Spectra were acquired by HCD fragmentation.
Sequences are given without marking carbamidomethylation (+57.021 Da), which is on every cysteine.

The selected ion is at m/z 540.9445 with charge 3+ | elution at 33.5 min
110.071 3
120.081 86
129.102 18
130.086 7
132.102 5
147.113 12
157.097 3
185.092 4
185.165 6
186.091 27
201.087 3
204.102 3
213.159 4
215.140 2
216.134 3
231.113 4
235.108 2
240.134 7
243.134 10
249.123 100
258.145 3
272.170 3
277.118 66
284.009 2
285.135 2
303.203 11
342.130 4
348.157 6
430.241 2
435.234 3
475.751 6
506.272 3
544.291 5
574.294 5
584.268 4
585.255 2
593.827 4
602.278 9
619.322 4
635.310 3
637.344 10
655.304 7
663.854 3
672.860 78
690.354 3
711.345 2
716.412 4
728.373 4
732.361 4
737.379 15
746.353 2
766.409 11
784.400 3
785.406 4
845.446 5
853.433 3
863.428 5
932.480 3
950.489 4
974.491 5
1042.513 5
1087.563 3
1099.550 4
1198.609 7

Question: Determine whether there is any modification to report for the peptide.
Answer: No.

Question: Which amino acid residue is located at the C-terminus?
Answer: That is glutamate (E).

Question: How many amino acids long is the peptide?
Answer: Number of residues: 14.

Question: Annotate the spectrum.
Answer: 120.08 [immonium F], 185.17 [internal VI-28], 201.09 [y2-18], 213.16 [internal VI], 215.14 [internal IE-28], 240.13 [internal ASV-18], 243.13 [internal IE], 249.12 [a2], 258.15 [internal ASV], 277.12 [b2], 348.16 [b3], 544.29 [y9^2], 593.83 [y10^2], 637.34 [y11^2], 663.85 [y12-18^2], 672.86 [y12^2], 716.41 [y6], 728.37 [y13-18^2], 737.38 [y13^2], 845.45 [y7], 974.49 [y8], 1087.56 [y9]

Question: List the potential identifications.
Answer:
  FEASVIEERRKGAE (90%)

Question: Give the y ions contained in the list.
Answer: y6, y7, y8, y9, y10, y11, y12 and y13.

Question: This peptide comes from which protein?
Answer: Sorting nexin-15 (SNX15, Q9NRS6), residues 88 to 101.

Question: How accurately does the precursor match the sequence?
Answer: Theoretical m/z = 540.9495, thus error = -9.3 ppm.

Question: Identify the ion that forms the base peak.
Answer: The ion at m/z 249.123 is a2, corresponding to the first 2 residues (FE), charge 1+, minus CO.